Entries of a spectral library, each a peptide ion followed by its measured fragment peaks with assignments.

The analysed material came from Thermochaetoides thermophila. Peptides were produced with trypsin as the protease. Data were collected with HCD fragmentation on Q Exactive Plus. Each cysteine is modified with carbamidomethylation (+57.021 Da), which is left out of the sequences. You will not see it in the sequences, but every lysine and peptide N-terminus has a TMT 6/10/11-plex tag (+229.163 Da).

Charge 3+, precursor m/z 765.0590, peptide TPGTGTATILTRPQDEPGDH
110.071, 306 <imm H>; 156.076, 754 <y1>; 173.464, 264; 173.474, 83; 230.169, 232 <whole tag>
253.092, 80 <y2-H2O>; 271.103, 158 <y2>; 303.222, 151 <a1>; 328.124, 80 <y3>; 331.217, 455 <b1>
363.702, 70; 425.177, 517 <y4>; 536.208, 164 <y5-H2O>; 554.219, 69 <y5>; 700.410, 166 <b12++>
744.405, 97 <b6>; 750.379, 76; 759.056, 161 <p-H2O+++>; 759.387, 304 <p-NH3+++>; 812.962, 68 <b14++>
815.442, 74 <b7>; 848.462, 68; 870.476, 844 <b15++>; 894.356, 123 <y8>; 898.480, 76 <b8-H2O>
916.492, 139 <b8>; 920.998, 208; 934.996, 559 <b16++>; 981.978, 177 <y19++>; 1012.034, 138 <b18++>
1029.575, 73 <b9>; 1033.554, 74; 1047.540, 103; 1060.539, 88 <b19-H2O++>; 1069.047, 80
1069.546, 1000 <b19++>; 1109.518, 75; 1151.503, 147 <y10>; 1264.593, 150 <y11>; 1409.724, 82
Est. probability: 99%

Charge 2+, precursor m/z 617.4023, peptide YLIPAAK
136.075, 31 <imm Y>; 173.149, 19; 173.469, 15; 176.159, 12; 230.170, 263 <whole tag>
248.180, 24; 315.258, 12; 343.253, 38; 365.237, 67 <a1>; 376.275, 118 <y1>
393.232, 229 <b1>; 414.290, 36; 447.312, 77 <y2>; 458.275, 20; 460.286, 18
478.322, 57 <a2>; 490.317, 29; 505.311, 21; 506.316, 489 <b2>; 518.349, 39 <y3>
591.405, 76 <a3>; 594.378, 14; 614.400, 42; 615.402, 1000 <y4>; 619.400, 512 <b3>
627.821, 39; 677.360, 13; 705.866, 13; 728.485, 153 <y5>; 754.439, 27
770.389, 21; 787.494, 25 <b5>; 820.476, 55; 841.570, 103 <y6>; 858.532, 20 <b6>
891.514, 27; 1004.632, 44; 1075.668, 31; 1076.669, 121; 1078.678, 122
Est. probability: 99%